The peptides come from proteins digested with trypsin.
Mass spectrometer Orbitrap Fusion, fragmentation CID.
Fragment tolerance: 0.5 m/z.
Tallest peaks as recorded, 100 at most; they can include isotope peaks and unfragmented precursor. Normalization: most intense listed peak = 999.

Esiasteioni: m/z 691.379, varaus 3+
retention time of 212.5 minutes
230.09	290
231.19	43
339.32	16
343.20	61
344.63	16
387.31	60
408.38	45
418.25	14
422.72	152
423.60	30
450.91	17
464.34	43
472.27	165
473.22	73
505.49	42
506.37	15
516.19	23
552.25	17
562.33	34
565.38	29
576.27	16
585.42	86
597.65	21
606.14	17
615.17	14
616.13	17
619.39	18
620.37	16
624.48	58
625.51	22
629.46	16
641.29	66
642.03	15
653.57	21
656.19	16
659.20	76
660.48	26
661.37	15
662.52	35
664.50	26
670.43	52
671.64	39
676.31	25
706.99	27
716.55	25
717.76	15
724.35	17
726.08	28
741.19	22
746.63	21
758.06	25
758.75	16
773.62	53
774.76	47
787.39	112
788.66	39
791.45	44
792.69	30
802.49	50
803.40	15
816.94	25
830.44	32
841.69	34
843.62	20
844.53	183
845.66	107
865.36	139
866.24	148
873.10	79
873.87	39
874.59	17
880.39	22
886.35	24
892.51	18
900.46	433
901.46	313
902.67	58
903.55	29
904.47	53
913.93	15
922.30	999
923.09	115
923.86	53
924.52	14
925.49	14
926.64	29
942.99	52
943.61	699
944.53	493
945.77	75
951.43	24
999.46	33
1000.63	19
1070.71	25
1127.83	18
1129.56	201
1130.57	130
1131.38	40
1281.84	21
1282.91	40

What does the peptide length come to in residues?
18 residues long.

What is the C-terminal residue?
N, asparagine.

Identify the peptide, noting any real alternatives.
(tmt)-ETSLLAVPGALS(ph)PLAIPN (prob. 0.99)

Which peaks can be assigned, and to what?
230.09 (y_2); 343.20 (y_3); 422.72 (b_6++); 472.27 (b_7++); 624.48 (y_6); 625.51 (y_6 iso1); 660.48 (b_4); 661.37 (b_4 iso1); 791.45 (y_7); 844.53 (b_6); 845.66 (b_6 iso1); 865.36 (b_15++); 873.10 (b_16-H3PO4++); 904.47 (y_8); 922.30 (b_16++); 943.61 (b_7); 944.53 (b_7 iso1); 1129.56 (y_11); 1130.57 (y_11 iso1); 1281.84 (b_11)

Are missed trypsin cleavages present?
Count: 0.